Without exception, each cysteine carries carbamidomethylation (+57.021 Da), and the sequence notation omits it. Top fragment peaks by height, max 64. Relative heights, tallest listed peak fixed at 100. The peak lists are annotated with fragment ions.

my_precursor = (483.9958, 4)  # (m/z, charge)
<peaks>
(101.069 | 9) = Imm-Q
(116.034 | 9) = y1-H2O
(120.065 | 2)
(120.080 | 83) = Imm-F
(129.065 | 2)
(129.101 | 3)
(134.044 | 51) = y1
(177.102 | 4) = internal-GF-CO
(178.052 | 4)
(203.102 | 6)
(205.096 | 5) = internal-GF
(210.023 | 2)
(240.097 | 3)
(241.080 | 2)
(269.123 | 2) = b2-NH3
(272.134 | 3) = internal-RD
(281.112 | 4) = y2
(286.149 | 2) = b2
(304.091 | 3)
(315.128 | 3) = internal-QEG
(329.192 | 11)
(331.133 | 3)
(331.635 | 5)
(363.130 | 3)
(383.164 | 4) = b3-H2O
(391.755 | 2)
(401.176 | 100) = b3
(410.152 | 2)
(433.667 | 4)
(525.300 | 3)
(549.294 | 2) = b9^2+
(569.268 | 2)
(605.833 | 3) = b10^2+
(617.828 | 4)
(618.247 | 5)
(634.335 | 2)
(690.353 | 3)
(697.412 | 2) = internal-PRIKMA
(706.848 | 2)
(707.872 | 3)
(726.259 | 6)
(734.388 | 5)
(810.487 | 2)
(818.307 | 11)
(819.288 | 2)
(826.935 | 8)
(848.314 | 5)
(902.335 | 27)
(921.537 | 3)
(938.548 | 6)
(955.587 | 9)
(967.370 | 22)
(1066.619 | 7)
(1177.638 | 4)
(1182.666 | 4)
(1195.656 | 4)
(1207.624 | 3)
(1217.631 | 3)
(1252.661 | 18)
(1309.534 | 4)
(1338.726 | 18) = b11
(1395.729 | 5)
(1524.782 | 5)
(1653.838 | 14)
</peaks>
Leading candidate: ERDPRIKMALQQEGFD - 90%
Elemental formula: C82H133N25O27S
Intensity explained: 54%
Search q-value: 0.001
Protein's organism: Mus musculus
Measured neutral mass: 1931.954 Da

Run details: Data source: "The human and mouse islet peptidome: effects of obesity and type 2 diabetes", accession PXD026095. The study covers Homo sapiens and Mus musculus. Take into account that no protease digestion was applied to these peptides. The measurements were made on Q Exactive.